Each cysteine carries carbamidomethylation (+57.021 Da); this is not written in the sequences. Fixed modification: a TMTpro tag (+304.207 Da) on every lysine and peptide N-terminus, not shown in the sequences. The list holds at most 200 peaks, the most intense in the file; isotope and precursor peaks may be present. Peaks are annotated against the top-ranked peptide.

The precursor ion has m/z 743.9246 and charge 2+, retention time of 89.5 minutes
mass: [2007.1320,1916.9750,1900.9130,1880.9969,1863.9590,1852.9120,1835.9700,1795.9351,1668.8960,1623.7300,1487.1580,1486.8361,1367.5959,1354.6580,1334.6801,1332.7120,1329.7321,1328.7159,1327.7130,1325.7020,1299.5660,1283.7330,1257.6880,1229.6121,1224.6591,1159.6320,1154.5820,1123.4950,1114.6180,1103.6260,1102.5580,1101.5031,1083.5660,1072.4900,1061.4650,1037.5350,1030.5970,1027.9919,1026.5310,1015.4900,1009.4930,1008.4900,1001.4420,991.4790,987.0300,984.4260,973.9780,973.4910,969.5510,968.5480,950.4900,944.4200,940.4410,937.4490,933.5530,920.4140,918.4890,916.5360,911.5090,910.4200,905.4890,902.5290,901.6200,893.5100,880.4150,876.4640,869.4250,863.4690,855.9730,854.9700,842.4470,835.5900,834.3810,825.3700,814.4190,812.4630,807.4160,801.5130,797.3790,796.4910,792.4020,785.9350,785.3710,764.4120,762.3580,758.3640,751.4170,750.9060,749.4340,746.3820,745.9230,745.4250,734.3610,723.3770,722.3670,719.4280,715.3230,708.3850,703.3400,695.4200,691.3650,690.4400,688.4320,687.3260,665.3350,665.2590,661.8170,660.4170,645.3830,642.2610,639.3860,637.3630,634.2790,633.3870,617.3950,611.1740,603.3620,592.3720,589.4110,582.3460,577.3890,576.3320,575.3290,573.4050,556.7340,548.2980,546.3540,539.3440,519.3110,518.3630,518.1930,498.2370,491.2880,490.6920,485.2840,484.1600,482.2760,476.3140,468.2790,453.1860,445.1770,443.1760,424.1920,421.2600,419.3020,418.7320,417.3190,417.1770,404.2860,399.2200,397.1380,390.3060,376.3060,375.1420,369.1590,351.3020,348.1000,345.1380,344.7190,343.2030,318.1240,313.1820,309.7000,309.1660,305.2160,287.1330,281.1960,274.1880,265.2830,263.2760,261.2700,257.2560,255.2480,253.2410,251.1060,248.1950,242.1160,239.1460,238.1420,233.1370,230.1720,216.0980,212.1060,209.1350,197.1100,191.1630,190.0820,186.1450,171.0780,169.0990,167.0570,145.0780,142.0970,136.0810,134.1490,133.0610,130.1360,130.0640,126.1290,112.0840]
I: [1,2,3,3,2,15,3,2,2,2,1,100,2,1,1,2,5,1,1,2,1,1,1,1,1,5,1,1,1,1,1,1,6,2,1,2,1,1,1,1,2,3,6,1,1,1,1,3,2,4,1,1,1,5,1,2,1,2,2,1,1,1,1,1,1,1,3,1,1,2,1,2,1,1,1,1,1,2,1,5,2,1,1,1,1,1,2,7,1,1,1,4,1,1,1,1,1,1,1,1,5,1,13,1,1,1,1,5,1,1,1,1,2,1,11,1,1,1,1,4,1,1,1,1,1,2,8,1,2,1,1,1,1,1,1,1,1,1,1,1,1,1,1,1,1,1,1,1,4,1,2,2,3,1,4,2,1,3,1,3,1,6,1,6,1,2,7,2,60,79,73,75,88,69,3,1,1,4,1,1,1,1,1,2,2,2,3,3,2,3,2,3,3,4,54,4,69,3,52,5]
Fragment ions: 1486.8361 p, 130.1360 reporter, 134.1490 reporter, 126.1290 reporter, 1083.5660 y7, 691.3650 b4, 796.4910 y4, 968.5480 y6, 404.2860 b1, 969.5510 y6 M+1, 519.3110 b2, 911.5090 y5, 792.4020 b5, 905.4890 b6, 305.2160 whole tag, 893.5100 y5-H2O, 764.4120 a5
Possible identities:
#1 VDGDTIMK (probable, 90%)
Mods: only the fixed ones
Chemical formula: C52[13C]14H113N11[15N]4O20S
Calculated monoisotopic mass: 1485.8358 Da
Mass error: -0.8 ppm
Explained intensity: 28%
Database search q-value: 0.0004
Organism: Cricetulus griseus
Order not shown by the fragments: M7-K8

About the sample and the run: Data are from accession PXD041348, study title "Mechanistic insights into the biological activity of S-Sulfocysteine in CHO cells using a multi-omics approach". Species of origin: Cricetulus griseus. Recorded for this sample: run type: fraction series; strain: CHO-K1 GS; material: cells; extract: tryptic peptides, high pH reversed-phase fraction; fraction: fraction 2. enzyme=trypsin. Instrument of acquisition: timsTOF Pro.